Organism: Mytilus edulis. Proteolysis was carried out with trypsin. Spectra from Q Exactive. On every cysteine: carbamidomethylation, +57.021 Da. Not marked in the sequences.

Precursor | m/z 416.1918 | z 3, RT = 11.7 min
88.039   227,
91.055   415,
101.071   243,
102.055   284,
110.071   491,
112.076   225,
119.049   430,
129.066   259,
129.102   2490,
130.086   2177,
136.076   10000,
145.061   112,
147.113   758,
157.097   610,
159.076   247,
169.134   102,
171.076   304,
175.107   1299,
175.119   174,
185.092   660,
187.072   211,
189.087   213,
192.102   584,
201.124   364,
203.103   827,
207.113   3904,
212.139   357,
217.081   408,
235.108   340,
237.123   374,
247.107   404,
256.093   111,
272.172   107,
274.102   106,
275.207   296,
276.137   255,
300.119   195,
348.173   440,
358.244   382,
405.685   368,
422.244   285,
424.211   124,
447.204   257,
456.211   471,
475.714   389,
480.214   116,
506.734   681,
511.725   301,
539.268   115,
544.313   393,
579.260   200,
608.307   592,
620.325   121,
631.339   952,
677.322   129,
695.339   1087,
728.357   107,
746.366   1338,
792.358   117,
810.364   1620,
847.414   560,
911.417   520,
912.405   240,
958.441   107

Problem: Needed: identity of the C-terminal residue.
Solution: The residue is lysine (K).

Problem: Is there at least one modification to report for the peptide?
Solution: Yes - oxidation on M9.

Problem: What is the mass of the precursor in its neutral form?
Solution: Take the m/z, subtract 1.00728, multiply what remains by 3, and you get 1245.554 Da.

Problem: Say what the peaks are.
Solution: imm. D (88.04), imm. E (102.06), y1-H2O (129.10), y1-NH3 (130.09), imm. Y (136.08), internal-SG (145.06), y1 (147.11), internal-GE-CO (159.08), internal-TT-CO (175.11), internal-TT-H2O (185.09), internal-GE (187.07), internal-TD-CO (189.09), internal-TT (203.10), a2 (207.11), internal-TD (217.08), b2 (235.11), internal-SGE-H2O (256.09), internal-SGE (274.10), y2 (275.21), internal-M(ox)K (276.14), y6(2+) (348.17), y3-CH4SO (358.24), y7(2+) (405.69), y3 (422.24), y8-CH4SO(2+) (424.21), y8-H2O(2+) (447.20), y8(2+) (456.21), y9(2+) (506.73), y10-H2O(2+) (579.26), y5 (608.31), y6-CH4SO (631.34), y6-H2O (677.32), y6 (695.34), y7-CH4SO (746.37), y7-H2O (792.36), y7 (810.36), y8-CH4SO (847.41), y8 (911.42)

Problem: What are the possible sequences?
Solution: AYTTDSGEM(ox)KK [0.99]

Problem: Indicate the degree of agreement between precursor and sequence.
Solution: By calculation the m/z is 416.1922, which means an error of -0.9 ppm.

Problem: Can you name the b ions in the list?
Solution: b2.

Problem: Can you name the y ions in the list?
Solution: y1, y2, y3, y5, y6, y7, y8 and y9.

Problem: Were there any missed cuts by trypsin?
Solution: 1 left uncut: after K10.